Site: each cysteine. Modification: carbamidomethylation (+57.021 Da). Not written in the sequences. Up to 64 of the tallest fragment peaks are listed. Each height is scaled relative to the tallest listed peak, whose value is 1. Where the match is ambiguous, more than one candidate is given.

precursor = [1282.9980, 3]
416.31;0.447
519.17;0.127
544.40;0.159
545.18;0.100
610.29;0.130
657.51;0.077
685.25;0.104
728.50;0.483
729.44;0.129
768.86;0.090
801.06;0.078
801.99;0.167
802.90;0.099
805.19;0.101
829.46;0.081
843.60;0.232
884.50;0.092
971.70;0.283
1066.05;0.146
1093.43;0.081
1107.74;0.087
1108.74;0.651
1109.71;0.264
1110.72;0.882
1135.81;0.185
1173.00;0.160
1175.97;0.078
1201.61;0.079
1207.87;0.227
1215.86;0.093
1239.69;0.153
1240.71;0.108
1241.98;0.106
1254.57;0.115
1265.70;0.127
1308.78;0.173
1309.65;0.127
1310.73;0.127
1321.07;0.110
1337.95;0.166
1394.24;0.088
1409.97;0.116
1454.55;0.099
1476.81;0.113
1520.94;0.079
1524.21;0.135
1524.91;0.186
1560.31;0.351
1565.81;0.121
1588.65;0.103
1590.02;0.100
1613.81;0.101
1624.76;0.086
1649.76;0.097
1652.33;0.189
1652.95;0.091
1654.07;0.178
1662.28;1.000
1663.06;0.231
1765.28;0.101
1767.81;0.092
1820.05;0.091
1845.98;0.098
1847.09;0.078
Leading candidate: KPGKLPGQVYSETFALEYGEETLTVHQ[Deamidated]DAIKPGSR (prob. 25%); alternatively KPGKLPGQ[Deamidated]VYSETFALEYGEETLTVHQDAIKPGSR (prob. 15%)
The doubt is over which residue is modified.
Ions assigned (top candidate): y30(2+) (1662.28), y30(3+) (1108.74), y7 (728.50), y4 (416.31), b28(2+) (1560.31), y8 (843.60), b30(2+) (1652.33), y24-18(2+) (1337.95), y5 (544.40), y19(2+) (1066.05), y7 13C (729.44), b32(2+) (1765.28), y29(2+) (1613.81), b17 (1845.98), y15 (1652.95), b17 13C (1847.09), y6 (657.51)

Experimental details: Species: Cutibacterium granulosum DSM 20700. Proteins were proteolysed with trypsin. For these measurements the instrument was Orbitrap Fusion Lumos and fragmentation was done by CID. Fragments were measured at unit resolution, so match them within 0.5 m/z.